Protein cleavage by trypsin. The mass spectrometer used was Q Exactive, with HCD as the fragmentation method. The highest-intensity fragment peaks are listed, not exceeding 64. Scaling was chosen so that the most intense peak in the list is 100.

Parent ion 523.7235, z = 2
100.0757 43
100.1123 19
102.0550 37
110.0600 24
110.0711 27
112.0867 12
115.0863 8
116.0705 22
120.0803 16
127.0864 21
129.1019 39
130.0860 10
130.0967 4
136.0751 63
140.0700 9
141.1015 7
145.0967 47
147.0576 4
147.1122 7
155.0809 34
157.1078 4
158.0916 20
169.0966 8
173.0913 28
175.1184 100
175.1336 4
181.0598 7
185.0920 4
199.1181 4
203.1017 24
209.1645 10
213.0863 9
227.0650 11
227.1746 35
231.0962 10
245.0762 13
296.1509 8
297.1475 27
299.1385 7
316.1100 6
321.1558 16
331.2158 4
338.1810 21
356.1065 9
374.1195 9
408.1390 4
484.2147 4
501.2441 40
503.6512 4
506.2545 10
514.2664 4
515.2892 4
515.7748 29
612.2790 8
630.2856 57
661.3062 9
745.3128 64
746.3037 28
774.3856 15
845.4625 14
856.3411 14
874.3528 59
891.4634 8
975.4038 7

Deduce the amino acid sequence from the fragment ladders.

With m/z 523.7235 and charge 2+, the precursor has a neutral mass of 1045.432 Da.

We read the y series from the C-terminus, starting from water plus a proton (19.018):
y1 175.1184: +156.1006 = R
y2 338.1810: +163.0626 = Y
y3 501.2441: +163.0631 = Y
y4 630.2856: +129.0415 = E
y5 745.3128: +115.0272 = D
y6 874.3528: +129.0400 = E
y7 975.4038: +101.0510 = T
From the final y ion to the whole peptide (MH+): 71.04 = A

The matched peptide is ATEDEYYR, calculated mass 1045.435 Da.

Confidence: 99%
Fragment assignments:
y1	175.1184
y5	745.3128
imm(Y)	136.0751
y6	874.3528
y4	630.2856
a2	145.0967
y3	501.2441
imm(E)	102.0550
b2-H2O	155.0809
b2	173.0913
TE-CO internal	203.1017
y2	338.1810
y1-NH3	158.0916
y2-NH3	321.1558
y6-H2O	856.3411
ED internal	245.0762
imm(R-NH3)	112.0867
ED-H2O internal	227.0650
TE internal	231.0962
EDE-H2O internal	356.1065
TE-H2O internal	213.0863
EDE internal	374.1195
y4-H2O	612.2790
y7	975.4038
DEY internal	408.1390
y1-H2O	157.1078
y3-NH3	484.2147